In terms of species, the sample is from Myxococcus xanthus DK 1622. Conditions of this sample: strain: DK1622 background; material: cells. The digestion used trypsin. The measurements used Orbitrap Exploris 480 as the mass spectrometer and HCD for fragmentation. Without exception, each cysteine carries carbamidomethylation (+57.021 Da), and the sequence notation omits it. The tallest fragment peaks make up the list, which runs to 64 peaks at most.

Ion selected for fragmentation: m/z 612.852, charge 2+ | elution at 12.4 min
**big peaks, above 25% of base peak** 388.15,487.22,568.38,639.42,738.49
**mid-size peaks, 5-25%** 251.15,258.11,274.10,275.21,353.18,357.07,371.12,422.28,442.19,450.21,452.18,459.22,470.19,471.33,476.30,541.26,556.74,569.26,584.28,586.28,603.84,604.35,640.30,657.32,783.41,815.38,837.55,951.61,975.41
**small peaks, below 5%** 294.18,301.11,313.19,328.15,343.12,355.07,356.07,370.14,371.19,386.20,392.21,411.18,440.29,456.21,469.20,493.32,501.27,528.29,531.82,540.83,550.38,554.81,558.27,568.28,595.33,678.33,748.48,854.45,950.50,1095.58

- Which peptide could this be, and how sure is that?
  SGENVVAPPVKK 99%

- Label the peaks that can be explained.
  {"275.21": "y2", "471.33": "y4", "568.38": "y5", "639.42": "y6", "738.49": "y7", "837.55": "y8", "951.61": "y9", "476.30": "y9^2+", "540.83": "y10^2+", "274.10": "b3", "388.15": "b4", "487.22": "b5", "586.28": "b6", "657.32": "b7", "950.50": "b10", "531.82": "y10-H2O^2+", "370.14": "b4-H2O", "371.12": "b4-NH3", "469.20": "b5-H2O", "470.19": "b5-NH3", "568.28": "b6-H2O", "569.26": "b6-NH3", "640.30": "b7-NH3", "459.22": "a5", "294.18": "int(PPV)", "301.11": "int(GEN)", "313.19": "int(NVV)", "422.28": "int(PPVK)"}

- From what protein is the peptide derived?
  Uncharacterized protein (MXAN_4553, Q1D3Q2), residues 18 to 29.